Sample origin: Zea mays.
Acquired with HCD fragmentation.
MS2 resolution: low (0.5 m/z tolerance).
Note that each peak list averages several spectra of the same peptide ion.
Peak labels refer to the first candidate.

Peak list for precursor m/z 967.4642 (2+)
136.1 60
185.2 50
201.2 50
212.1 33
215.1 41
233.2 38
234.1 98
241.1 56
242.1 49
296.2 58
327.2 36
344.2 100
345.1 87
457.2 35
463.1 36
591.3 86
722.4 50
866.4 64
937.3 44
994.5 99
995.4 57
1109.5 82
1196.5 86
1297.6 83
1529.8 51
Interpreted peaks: 234.1 y2 +SK | 866.4 y7 | 937.3 y8 +A | 994.5 y9 +G | 1109.5 y10 +N[+0.9840] | 1196.5 y11 +S | 1297.6 y12 +T | 1529.8 y14 +MT | 344.2 y3-H2O | 457.2 y4-H2O | 136.1 imm. Y | 995.4 y9 13C
Likeliest peptide: GTVFMTTSN[+0.9840]GAYIDIQSK (probable)
PTMs: deamidation on N9 | Chemical formula: C84H132N20O30S | Stretches of unproven order: G1-F4, M5-T6, Y12-Q16, S17-K18